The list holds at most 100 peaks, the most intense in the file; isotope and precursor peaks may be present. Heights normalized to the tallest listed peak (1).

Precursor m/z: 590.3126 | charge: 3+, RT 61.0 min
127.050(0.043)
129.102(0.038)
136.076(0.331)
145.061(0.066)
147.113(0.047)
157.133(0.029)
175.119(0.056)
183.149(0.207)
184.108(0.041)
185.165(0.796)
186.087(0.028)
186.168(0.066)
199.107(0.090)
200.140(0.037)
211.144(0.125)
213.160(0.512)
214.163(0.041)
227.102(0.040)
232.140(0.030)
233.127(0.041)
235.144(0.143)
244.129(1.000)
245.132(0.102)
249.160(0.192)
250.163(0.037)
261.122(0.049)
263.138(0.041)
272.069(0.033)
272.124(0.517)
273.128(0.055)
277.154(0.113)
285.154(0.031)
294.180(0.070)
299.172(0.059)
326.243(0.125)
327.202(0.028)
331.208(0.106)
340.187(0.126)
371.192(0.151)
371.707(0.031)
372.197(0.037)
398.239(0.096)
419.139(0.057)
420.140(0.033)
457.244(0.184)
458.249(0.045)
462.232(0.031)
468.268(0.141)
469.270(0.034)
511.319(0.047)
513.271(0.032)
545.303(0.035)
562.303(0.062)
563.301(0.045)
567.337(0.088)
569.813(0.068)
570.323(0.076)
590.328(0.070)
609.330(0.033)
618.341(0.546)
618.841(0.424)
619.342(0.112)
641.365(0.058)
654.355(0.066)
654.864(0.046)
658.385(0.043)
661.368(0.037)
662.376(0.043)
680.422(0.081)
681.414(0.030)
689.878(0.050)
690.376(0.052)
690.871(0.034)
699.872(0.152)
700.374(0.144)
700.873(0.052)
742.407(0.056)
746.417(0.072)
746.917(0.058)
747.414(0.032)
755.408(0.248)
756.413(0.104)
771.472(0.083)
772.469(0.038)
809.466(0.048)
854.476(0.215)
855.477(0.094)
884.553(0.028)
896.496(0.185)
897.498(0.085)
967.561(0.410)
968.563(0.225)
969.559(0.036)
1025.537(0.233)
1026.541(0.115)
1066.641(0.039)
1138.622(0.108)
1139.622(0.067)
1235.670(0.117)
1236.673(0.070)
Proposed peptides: {"[+57.0215]-DVVYPLESELVHGVR": "60%", "D[+57.0215]VVYPLESELVHGVR": "5%"}
Too few site-determining ions to place the modification firmly.
Observed mass: 1767.916 Da
Fragment assignments for the first candidate: a2 = 244.13, int. LV-28 = 185.17, y11^2 = 618.34, b2 = 272.12, int. LV = 213.16, y11^2 M+1 = 618.84, Imm-Y = 136.08, y9 = 1025.54, int. PL-28 = 183.15, y8 = 896.50, y12^2 = 699.87, b3 = 371.19, y12^2 M+1 = 700.37, int. VY-28 = 235.14, y4 = 468.27, int. PLE = 340.19, int. PL = 211.14, y11 = 1235.67, y9 M+1 = 1026.54, y11^2 M+2 = 619.34, y10 = 1138.62, y3 = 331.21, a2 M+1 = 245.13, y5 = 567.34, y8 M+1 = 897.50, y6 = 680.42, y11 M+1 = 1236.67, y10^2 = 569.81, y10 M+1 = 1139.62, a1 = 145.06, int. LV-28 M+1 = 186.17, y1 = 175.12, b2 M+1 = 273.13, y12^2 M+2 = 700.87, int. YP = 261.12, y7 = 809.47, int. LV M+1 = 214.16, int. VY = 263.14, int. YP-28 = 233.13, b3 M+1 = 372.20, y4 M+1 = 469.27, y11-18^2 = 609.33, y9^2 = 513.27

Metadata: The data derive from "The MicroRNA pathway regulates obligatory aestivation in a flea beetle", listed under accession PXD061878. Sample organism: Psylliodes chrysocephalus. Experimental condition: material: whole body, adult females (pool of 4). enzyme=trypsin. Fragmentation was carried out by HCD, with Q Exactive as the instrument.